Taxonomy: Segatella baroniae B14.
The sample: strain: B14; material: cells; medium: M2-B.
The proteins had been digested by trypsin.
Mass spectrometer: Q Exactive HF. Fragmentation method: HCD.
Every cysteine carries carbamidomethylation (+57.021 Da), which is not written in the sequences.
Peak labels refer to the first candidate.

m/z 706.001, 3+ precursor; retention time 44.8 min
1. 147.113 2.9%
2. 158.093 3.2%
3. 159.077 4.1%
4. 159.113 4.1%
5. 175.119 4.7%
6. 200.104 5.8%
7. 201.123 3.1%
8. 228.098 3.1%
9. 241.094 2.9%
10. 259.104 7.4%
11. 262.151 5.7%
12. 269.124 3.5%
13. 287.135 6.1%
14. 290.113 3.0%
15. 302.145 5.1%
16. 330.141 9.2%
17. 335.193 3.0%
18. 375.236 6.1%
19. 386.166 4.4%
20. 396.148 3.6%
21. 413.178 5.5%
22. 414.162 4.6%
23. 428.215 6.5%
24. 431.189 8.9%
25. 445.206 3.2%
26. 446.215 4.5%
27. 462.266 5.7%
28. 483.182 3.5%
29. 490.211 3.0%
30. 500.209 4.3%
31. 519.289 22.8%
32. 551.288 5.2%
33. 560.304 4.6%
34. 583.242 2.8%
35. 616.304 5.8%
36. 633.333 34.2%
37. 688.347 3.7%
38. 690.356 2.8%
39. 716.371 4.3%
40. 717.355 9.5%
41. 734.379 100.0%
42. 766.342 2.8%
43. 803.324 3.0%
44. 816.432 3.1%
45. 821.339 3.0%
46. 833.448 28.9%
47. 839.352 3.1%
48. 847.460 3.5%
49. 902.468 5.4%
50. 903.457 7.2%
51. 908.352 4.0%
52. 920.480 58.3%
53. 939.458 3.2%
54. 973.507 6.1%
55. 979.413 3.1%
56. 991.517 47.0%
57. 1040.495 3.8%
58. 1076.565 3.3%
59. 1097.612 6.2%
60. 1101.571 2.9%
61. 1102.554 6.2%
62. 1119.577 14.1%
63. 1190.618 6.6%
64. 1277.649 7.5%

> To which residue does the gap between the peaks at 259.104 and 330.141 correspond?
The residue matching the gap of 71.037 is alanine (A), residue mass 71.037.

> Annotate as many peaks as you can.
{"y1-NH3": 158.093, "internal TG": 159.077, "y1": 175.119, "internal AQ": 200.104, "internal VT": 201.123, "b3-H2O": 241.094, "b3": 259.104, "y2": 262.151, "internal NAT-H2O": 269.124, "internal NAT": 287.135, "a4": 302.145, "b4": 330.141, "y3": 375.236, "b5-H2O": 413.178, "b5-NH3": 414.162, "b5": 431.189, "y4": 462.266, "b6-H2O": 500.209, "y5": 519.289, "y11-H2O(2+)": 551.288, "y6-NH3": 616.304, "y6": 633.333, "y7-H2O": 716.371, "y7-NH3": 717.355, "y7": 734.379, "b9-H2O": 821.339, "y8": 833.448, "b9": 839.352, "y9-H2O": 902.468, "y9-NH3": 903.457, "y9": 920.480, "y10-H2O": 973.507, "b11-H2O": 979.413, "y10": 991.517, "y11-H2O": 1101.571, "y11-NH3": 1102.554, "y11": 1119.577, "y12": 1190.618, "y13": 1277.649}

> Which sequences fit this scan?
- GSNATSTGYSAQASVTNGSLSR	0.99

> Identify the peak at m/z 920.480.
It is y9 at m/z 920.480: the last 9 residues (SVTNGSLSR), charge 1+.